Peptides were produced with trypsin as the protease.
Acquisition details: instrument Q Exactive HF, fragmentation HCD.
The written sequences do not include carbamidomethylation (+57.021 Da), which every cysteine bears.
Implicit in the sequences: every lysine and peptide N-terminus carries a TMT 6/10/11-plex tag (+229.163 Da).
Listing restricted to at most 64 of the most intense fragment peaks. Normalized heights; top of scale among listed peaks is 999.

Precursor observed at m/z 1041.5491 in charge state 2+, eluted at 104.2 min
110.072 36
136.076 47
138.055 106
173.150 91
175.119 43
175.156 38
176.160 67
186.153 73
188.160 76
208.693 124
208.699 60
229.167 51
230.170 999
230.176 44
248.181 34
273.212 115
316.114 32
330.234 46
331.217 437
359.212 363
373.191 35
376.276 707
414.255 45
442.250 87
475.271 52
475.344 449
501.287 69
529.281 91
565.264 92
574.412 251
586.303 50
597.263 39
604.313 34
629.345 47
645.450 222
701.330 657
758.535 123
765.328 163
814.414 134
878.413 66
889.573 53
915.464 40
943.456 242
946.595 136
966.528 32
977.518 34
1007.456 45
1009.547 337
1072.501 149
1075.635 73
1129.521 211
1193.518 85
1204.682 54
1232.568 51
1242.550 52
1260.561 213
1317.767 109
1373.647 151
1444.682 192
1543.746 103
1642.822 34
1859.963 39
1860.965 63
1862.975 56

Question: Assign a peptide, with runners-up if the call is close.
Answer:
1. EM(+15.99)SGDLEEGMLAVVK (99%)

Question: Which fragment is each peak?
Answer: whole tag (230.170), EEG internal (316.114), a1 (331.217), b1 (359.212), GMLA internal (373.191), y1 (376.276), b2-CH4SO (442.250), y2 (475.344), b3-CH4SO (529.281), y3 (574.412), b4-CH4SO (586.303), y4 (645.450), b5-CH4SO (701.330), y5 (758.535), b5 (765.328), b6-CH4SO (814.414), b6 (878.413), y6 (889.573), b7-CH4SO (943.456), y7 (946.595), b7 (1007.456), precursor-CH4SO 2+ (1009.547), b8-CH4SO (1072.501), y8 (1075.635), b9-CH4SO (1129.521), b9 (1193.518), y9 (1204.682), b10-CH4SO (1260.561), y10 (1317.767), b11-CH4SO (1373.647), b12-CH4SO (1444.682), b13-CH4SO (1543.746), b14-CH4SO (1642.822)

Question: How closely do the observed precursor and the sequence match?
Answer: The theoretical m/z is 1041.5468, which gives an error of +2.2 ppm.